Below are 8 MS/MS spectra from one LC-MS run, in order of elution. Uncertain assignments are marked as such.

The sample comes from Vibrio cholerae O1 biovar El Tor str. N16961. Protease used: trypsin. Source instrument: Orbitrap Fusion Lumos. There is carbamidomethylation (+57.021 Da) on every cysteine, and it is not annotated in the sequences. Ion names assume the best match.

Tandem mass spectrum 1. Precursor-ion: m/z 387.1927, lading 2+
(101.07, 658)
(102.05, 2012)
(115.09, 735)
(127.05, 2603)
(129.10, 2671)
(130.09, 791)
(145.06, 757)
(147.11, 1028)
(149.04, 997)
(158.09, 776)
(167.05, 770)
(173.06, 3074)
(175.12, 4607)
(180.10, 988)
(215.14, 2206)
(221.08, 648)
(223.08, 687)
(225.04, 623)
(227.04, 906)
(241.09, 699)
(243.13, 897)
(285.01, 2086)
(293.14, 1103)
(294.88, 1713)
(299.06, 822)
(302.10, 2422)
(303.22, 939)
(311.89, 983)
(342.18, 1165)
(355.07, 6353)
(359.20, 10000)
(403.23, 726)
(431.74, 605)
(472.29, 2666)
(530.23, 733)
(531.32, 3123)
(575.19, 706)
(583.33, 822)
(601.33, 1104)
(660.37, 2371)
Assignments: -
Top hit: no confident match

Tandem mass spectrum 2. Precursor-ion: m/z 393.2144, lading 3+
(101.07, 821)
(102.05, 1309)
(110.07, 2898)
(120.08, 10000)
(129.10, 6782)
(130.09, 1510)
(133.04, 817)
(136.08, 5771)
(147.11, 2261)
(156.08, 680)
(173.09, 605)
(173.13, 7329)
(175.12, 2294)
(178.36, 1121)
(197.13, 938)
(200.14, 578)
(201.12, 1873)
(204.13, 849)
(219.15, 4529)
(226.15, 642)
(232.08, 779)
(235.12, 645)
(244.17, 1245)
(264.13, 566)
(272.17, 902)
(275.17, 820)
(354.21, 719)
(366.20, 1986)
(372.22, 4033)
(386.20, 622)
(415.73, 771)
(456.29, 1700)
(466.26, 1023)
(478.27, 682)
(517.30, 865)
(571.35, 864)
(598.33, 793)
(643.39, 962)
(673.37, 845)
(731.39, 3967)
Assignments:
120.08 immonium F
129.10 y1-H2O
130.09 y1-NH3
133.04 immonium C(cam)
147.11 y1
173.13 int VT-CO
200.14 int AK
201.12 int VT
204.13 y2
219.15 a2
226.15 int KP
232.08 int CA
275.17 y3
354.21 y4-H2O
366.20 y7^2
372.22 y4
415.73 y8^2
466.26 y9^2
731.39 y7
Top hit: FVTVCAKPAGK
Confidence: 90%
Mods: only the fixed ones | Precursor error: -9.4 ppm

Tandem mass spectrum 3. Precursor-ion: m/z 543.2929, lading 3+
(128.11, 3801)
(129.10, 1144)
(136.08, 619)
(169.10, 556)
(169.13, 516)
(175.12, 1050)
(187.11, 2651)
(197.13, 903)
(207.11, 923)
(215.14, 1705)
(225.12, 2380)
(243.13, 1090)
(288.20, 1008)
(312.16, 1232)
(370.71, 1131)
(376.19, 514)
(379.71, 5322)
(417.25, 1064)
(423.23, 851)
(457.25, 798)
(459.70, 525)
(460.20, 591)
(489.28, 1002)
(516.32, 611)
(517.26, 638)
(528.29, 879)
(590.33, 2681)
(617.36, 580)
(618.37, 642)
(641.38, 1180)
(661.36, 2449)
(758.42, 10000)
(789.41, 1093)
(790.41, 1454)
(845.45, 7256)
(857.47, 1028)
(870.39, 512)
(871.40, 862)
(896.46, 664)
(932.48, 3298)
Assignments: -
Top hit: not identified

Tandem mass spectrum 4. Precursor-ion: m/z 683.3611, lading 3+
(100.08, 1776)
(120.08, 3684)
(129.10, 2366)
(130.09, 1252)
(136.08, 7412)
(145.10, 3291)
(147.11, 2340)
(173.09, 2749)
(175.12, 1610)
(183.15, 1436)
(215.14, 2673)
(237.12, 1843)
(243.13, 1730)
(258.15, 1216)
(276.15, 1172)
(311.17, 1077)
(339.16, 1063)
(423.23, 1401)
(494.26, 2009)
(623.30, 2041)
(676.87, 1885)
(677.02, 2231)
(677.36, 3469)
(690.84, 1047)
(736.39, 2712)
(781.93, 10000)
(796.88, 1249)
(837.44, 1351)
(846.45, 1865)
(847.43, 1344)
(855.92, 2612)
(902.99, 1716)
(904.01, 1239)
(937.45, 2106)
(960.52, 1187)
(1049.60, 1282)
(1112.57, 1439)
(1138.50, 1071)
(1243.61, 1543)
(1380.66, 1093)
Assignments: -
Top hit: unknown

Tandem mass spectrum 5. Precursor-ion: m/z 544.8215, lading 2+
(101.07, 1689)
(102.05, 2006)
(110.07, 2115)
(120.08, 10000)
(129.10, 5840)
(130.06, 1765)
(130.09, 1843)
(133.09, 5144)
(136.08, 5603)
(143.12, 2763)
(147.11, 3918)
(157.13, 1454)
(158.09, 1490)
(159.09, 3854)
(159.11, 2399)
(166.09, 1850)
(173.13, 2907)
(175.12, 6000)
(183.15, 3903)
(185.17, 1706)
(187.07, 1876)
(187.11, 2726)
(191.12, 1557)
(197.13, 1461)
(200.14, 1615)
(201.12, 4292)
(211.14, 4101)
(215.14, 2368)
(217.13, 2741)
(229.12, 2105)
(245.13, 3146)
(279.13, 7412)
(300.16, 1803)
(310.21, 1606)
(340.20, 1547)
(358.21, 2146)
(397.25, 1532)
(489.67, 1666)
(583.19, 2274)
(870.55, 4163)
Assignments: -
Top hit: unidentified

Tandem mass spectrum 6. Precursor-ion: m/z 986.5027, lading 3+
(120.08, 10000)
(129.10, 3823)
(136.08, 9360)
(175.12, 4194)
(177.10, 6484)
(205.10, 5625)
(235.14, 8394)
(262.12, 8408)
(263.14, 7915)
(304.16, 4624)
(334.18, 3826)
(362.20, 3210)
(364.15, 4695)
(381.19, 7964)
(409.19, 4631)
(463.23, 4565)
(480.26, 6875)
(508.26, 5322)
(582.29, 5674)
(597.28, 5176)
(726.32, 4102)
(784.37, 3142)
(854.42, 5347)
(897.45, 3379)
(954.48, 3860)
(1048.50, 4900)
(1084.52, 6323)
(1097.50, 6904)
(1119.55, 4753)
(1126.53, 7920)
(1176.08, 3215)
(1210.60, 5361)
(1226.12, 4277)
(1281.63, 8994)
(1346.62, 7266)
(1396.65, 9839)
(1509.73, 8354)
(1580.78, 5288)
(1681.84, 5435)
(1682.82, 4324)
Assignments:
120.08 immonium F
136.08 immonium Y
175.12 y1
177.10 a2
205.10 b2
262.12 b3
304.16 int GFV
381.19 a4
409.19 b4
480.26 a5
508.26 b5
597.28 y4
726.32 y5
854.42 y6
1048.50 y18^2
1097.50 y8
1119.55 y20^2
1176.08 y21^2
1210.60 y9
1281.63 y10
1396.65 y11
1509.73 y12
1580.78 y13
1681.84 y14
Top hit: GFGFVVIAASQAQTAIDALNEKEYMQR
Confidence: 99%
Mods: none | Precursor error: +3.7 ppm
Probable co-eluting peptide: VYAEYGYGDGTTLGYTNK/2 at m/z 986.45, with b2 263.14, b3 334.18, y3 362.20, y5 582.29, y11 1126.53, y13 1346.62

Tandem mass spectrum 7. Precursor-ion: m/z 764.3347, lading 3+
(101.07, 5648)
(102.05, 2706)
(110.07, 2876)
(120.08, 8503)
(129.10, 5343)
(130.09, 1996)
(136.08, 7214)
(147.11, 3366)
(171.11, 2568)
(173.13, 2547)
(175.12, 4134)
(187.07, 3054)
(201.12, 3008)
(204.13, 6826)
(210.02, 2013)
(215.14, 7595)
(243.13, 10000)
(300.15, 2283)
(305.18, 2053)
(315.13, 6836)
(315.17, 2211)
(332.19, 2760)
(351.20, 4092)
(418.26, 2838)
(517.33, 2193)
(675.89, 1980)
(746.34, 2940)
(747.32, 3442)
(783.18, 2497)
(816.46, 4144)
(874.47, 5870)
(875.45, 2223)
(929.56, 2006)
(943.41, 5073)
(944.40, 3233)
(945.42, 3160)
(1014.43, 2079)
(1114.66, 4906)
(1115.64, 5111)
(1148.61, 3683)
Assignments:
101.07 immonium Q
102.05 immonium E
120.08 immonium F
129.10 y1-H2O
130.09 y1-NH3
147.11 y1
204.13 y2
215.14 a2
243.13 b2
300.15 int EIG
315.13 int GEQ
351.20 y3
943.41 y8
1014.43 y9
Top hit: LEIGEQMM[Oxidation]ASGNAGCNNFFGK
Confidence: 50%
Could also be: LEIGEQM[Oxidation]MASGNAGCNNFFGK [40%]

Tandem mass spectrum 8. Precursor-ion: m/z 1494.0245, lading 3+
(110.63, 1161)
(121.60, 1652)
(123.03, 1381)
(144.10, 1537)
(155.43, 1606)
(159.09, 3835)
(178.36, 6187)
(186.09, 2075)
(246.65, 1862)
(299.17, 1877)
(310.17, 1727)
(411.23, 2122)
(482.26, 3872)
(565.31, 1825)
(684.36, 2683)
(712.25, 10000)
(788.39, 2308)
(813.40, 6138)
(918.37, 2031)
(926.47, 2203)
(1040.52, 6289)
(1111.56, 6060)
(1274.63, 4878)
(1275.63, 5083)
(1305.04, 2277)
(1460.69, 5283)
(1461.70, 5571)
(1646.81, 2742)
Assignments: -
Top hit: unassigned
Some peaks fit a peptide that may have been co-isolated: LDDSWGLAANVGFDYM[Oxidation]LNDSWFLNASVWYANIETTATYK/3 at m/z 1493.35, with y3 411.23, y4 482.26, y6 684.36, y7 813.40, y9 1040.52, y10 1111.56, y11 1274.63, y14 1646.81